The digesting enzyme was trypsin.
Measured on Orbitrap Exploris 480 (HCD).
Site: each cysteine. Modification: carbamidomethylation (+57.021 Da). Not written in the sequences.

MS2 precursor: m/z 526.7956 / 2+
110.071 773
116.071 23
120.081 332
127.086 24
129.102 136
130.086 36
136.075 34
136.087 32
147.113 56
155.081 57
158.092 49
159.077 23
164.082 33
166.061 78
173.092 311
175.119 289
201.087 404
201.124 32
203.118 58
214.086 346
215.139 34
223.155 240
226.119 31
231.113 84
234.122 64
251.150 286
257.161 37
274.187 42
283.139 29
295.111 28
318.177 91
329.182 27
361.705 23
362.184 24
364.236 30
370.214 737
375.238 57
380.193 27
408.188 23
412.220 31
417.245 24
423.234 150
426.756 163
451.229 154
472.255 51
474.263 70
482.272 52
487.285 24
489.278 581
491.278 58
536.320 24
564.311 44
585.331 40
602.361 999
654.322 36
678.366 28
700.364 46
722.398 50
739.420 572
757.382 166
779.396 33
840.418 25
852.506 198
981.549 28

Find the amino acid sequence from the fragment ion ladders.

Since the precursor at m/z 526.7956 has charge 2+, its neutral mass is 1051.577 Da.

Reading the y ions from the C-terminus, with water plus a proton (19.018) as the start:
y1 175.119: +156.101 = R
y2 274.187: +99.068 = V
y3 375.238: +101.051 = T
y4 489.278: +114.040 = N
y5 602.361: +113.083 = L/I
y6 739.420: +137.059 = H
y7 852.506: +113.086 = L/I
y8 981.549: +129.043 = E
Remaining mass between the last y ion and MH+: 71.03 = A

b series | from N-terminus | start H+ (1.007):
b2 201.087: +200.080 = a gap that fits A + E (order open)
b4 451.229: +250.142 = a gap that fits H + L/I (order open)
b5 564.311: +113.082 = L/I
b7 779.396: +215.085 = a gap that fits N + T, or Q + S (order open)
Step from the final b ion to the whole peptide (MH+ - H2O): 255.18 = a gap that fits R + V (order open)

Peptide matched to the spectrum: AELHINTVR, computed mass 1051.577 Da. The masses do not tell L from I, so that choice is not read from the ladders.

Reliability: 99%
Annotation:
mz,ion
175.119,y1
274.187,y2
375.238,y3
489.278,y4
602.361,y5
739.420,y6
370.214,y6(2+)
852.506,y7
426.756,y7(2+)
981.549,y8
491.278,y8(2+)
201.087,b2
451.229,b4
226.119,b4(2+)
564.311,b5
779.396,b7
158.092,y1-NH3
257.161,y2-NH3
472.255,y4-NH3
585.331,y5-NH3
722.398,y6-NH3
361.705,y6-NH3(2+)
482.272,y8-H2O(2+)
173.092,a2
423.234,a4
536.320,a5
201.124,internal TV
223.155,internal LH-CO
251.150,internal LH
329.182,internal INT
362.184,internal ELH-H2O
364.236,internal LHI
380.193,internal ELH
110.071,Imm-H